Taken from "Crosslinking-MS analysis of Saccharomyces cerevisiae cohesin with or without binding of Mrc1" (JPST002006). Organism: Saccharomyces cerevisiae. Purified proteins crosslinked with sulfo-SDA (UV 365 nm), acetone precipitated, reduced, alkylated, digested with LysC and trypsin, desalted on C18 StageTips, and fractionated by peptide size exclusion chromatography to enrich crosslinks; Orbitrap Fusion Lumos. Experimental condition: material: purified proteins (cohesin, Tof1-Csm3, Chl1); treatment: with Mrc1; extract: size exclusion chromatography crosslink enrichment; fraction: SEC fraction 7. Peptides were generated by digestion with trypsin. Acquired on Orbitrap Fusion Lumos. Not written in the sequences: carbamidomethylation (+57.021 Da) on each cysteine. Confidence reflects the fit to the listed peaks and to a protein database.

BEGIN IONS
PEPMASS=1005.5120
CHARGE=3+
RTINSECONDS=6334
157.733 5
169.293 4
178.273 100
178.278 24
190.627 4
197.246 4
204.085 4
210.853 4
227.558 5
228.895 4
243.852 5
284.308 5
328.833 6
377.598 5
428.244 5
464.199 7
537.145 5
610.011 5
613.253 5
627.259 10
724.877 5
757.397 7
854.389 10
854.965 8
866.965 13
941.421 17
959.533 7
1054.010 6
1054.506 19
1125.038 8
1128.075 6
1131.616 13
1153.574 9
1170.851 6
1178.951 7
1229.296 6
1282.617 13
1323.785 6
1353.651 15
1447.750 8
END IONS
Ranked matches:
1. GFLDSLRAVTASQTTIAEVISNLYDDSK - fairly high
PTMs: none
Molecular formula: C131H212N34O47
Monoisotopic mass: 3013.5244 Da
Error: -3.4 ppm
Intensity explained: 35%
Cleavages seen: 11 of 27
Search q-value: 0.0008
Source protein: Reduced viability upon starvation protein 161 (RVS161, P25343)
Species: Saccharomyces cerevisiae
Order not fixed by the main ion series: G1-V9, T10-A11, S12-T14, T15-I16, N22-L23, D25-K28
Annotated peaks: 1054.506 y9, 941.421 y8, 1353.651 y12, 1131.616 b11, 1282.617 y11, 866.965 b17++, 854.389 y7, 627.259 y5, 1153.574 y10, 1447.750 b14, 464.199 y4, 959.533 b9